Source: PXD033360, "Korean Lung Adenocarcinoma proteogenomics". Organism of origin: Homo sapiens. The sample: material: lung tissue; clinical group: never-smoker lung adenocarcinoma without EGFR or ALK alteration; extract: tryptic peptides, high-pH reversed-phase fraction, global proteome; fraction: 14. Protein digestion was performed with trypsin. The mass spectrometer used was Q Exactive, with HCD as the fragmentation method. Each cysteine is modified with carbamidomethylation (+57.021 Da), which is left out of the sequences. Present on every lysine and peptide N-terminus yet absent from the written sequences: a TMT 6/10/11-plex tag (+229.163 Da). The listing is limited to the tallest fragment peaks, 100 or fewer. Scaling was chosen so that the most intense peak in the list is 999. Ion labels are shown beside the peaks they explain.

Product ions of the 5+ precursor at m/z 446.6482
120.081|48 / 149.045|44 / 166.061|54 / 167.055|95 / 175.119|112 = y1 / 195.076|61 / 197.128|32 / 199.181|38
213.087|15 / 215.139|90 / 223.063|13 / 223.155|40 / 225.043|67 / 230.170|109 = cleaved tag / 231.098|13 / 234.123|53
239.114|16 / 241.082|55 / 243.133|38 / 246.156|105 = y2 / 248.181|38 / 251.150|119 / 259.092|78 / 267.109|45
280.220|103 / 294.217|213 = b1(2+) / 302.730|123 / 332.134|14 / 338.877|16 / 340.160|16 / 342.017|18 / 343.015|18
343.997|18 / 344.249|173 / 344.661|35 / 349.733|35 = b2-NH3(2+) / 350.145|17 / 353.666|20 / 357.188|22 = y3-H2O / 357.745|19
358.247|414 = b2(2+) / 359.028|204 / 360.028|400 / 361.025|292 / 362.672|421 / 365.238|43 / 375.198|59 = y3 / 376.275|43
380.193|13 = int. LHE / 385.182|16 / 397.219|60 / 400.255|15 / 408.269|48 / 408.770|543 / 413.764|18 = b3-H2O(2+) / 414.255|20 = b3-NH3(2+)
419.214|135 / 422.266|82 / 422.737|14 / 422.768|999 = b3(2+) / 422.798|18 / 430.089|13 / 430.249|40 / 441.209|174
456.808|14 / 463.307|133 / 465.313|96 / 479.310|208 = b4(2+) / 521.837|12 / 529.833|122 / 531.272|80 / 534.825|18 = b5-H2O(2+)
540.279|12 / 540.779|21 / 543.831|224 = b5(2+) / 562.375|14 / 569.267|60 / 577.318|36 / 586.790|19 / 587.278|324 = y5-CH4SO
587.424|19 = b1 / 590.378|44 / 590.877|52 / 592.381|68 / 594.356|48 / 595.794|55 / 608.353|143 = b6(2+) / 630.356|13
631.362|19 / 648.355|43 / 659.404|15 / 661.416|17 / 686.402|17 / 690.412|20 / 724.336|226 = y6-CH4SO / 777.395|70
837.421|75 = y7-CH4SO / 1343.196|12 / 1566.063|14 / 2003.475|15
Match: KQELEEILHEM(ox)EAR
ID confidence: 90%
Close rivals: -
Intensity explained: 39%
Bond coverage: 9 of 13
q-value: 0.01
Observed mass: 2228.205 Da
Stretches of unproven order: I7-M11